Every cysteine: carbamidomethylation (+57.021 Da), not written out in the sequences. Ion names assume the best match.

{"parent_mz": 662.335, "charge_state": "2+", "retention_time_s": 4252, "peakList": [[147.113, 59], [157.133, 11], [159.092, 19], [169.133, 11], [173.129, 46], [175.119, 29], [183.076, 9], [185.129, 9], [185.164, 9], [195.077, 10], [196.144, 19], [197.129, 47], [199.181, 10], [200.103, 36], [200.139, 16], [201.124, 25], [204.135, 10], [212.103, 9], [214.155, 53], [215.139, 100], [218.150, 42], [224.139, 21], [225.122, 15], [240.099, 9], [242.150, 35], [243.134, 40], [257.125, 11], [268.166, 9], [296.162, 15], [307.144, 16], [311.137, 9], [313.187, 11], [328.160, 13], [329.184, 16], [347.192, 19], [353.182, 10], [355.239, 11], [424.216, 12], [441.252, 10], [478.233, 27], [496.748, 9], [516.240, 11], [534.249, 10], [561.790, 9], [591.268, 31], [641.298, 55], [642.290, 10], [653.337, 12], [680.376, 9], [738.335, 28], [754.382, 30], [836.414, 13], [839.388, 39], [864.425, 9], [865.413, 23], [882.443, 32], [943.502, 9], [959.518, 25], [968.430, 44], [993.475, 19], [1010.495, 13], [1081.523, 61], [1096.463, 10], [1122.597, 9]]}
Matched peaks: y1 +K = 147.11; y2 +A = 218.15; y3 +E = 347.19; y4 +M = 478.23; y5 +Y = 641.30; y6 +I = 754.38; y7 +Q = 882.44; y8 +Q = 1010.50; y9 +A = 1081.52; b2 +EL = 243.13; y2-H2O = 200.14; y2-NH3 = 201.12; y3-H2O = 329.18; y7-H2O = 864.43; y7-NH3 = 865.41; y8-NH3 = 993.48; y8-H2O^2 = 496.75; b2-H2O = 225.12; b3-H2O = 296.16; b4-H2O = 424.22; a2 = 215.14; parent-H2O^2 = 653.34; internal-LA-CO = 157.13; internal-LA = 185.13; internal-AQ = 200.10; internal-QI-CO = 214.16; internal-QI = 242.15; internal-QQ = 257.13; internal-LAQ = 313.19; internal-AQQ = 328.16
Peptide: ELAQQIYMEAK
Chance of being right: 99%
Chemical formula: C58H94N14O19S
Calculated mass: 1322.6540 Da
Matched intensity: 59%
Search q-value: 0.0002
Protein: RNA helicase (A0A8R1WFB8)
Order not shown by the fragments: E1-L2

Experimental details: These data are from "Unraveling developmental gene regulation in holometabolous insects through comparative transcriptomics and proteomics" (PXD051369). The sample comes from Bombyx mori. Recorded for this sample: material: whole animal; time: egg, freshly laid (white); stage: egg. Cleavage enzyme: trypsin. Fragmentation was carried out by HCD, with Orbitrap Exploris 480 as the instrument.